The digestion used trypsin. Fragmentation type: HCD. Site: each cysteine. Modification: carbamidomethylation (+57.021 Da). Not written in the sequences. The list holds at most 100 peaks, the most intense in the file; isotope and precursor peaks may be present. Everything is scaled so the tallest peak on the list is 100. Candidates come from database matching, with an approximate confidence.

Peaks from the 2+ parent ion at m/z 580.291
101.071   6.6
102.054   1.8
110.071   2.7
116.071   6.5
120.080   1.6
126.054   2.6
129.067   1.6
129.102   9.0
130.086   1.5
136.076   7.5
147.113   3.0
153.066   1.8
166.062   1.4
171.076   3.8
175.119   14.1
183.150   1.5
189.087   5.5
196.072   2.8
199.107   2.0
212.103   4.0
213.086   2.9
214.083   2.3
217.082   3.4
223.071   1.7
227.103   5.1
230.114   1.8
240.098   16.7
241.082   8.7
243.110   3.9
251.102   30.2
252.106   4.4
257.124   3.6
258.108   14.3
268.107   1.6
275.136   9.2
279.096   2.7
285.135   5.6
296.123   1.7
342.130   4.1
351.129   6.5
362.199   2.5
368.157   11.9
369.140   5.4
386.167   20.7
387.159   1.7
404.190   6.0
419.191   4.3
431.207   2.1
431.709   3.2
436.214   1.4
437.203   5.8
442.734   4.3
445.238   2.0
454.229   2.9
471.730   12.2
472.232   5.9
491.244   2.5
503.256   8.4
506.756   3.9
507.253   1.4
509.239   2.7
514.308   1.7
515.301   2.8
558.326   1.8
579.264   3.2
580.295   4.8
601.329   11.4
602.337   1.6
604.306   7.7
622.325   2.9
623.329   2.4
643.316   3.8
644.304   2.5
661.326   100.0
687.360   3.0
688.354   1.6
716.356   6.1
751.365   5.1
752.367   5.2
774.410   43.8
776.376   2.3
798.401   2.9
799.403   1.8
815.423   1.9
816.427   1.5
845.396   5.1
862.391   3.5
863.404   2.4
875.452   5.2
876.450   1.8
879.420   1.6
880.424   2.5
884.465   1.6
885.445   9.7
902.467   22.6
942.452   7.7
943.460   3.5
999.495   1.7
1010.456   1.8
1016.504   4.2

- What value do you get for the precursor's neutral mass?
  By the relation M = (m/z − 1.00728) × 2, M is 1158.567 Da.

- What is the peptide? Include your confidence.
  [Acetyl]-TNQIGTVNDR
Estimated probability: 0.99

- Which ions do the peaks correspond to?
  y1 (175.119); y3 (404.190); y4 (503.256); y5 (604.306); y6 (661.326); y7 (774.410); y8 (902.467); y9 (1016.504); b2 (258.108); b3 (386.167); y3-NH3 (387.159); y6-H2O (643.316); y6-NH3 (644.304); y8-H2O (884.465); y8-NH3 (885.445); y8-H2O^2 (442.734); b2-H2O (240.098); b2-NH3 (241.082); b3-H2O (368.157); b3-NH3 (369.140); a1 (116.071); a2 (230.114); internal-NQ (243.110); imm. Q (101.071)

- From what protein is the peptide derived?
  IST1 homolog (IST1, P53990), residues 138 to 147.

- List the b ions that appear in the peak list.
  b2 and b3.

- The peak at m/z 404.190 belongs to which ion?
  For m/z 404.190, the assignment is y3: the last 3 residues (NDR), charge 1+.

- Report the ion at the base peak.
  At m/z 661.326 the ion is y6, which denotes the last 6 residues (GTVNDR), charge 1+.